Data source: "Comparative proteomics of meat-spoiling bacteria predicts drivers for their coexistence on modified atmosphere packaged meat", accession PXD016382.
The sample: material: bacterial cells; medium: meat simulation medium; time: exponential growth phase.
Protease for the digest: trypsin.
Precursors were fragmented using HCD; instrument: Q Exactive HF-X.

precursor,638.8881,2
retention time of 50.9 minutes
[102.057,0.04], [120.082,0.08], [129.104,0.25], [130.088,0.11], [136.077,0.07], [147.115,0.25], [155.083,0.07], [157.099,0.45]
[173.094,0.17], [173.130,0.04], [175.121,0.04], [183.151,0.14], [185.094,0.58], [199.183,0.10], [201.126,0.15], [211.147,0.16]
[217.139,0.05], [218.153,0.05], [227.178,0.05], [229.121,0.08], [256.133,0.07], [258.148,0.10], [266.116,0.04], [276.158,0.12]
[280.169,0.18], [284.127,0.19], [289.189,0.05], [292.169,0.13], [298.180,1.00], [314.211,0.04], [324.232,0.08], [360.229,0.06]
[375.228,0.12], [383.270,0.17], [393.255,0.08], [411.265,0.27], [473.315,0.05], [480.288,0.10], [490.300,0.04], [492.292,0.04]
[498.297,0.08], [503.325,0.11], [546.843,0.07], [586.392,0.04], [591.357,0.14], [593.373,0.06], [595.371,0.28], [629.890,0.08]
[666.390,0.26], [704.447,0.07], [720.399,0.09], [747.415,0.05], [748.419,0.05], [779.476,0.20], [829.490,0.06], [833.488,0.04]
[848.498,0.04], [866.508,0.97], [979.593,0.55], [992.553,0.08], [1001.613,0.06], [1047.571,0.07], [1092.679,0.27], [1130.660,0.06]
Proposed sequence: SPLLSIYKVEK
Confidence in the match: 0.99
Chemical formula: C60H101N13O17
Precursor error: +13.9 ppm
Explained intensity: 82%
Bond coverage: 10 of 10
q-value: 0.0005
Source protein: Aldehyde-alcohol dehydrogenase (adhE, A0AB35G039)
Location: 363-373
Organism: Leuconostoc gelidum
Measured neutral mass: 1275.762 Da
Cleavage: one end was not made by the enzyme
Order taken from the database: none
Assignments: 147.115: y1; 276.158: y2; 375.228: y3; 503.325: y4; 666.390: y5; 779.476: y6; 866.508: y7; 979.593: y8; 490.300: y8(2+); 1092.679: y9; 546.843: y9(2+); 595.371: y10(2+); 185.094: b2; 298.180: b3; 411.265: b4; 498.297: b5; 1001.613: b9; 1130.660: b10; 129.104: y1-18; 130.088: y1-17; 258.148: y2-18; 848.498: y7-18; 280.169: b3-18; 393.255: b4-18; 480.288: b5-18; 593.373: b6-18; 157.099: a2; 383.270: a4; 173.130: LS-28 internal; 183.151: PL-28 internal; 199.183: LL-28 internal; 201.126: LS internal; 211.147: PL internal; 227.178: LL internal; 229.121: VE internal; 292.169: YK internal; 314.211: LLS internal; 324.232: PLL internal; 102.057: imm(E); 136.077: imm(Y)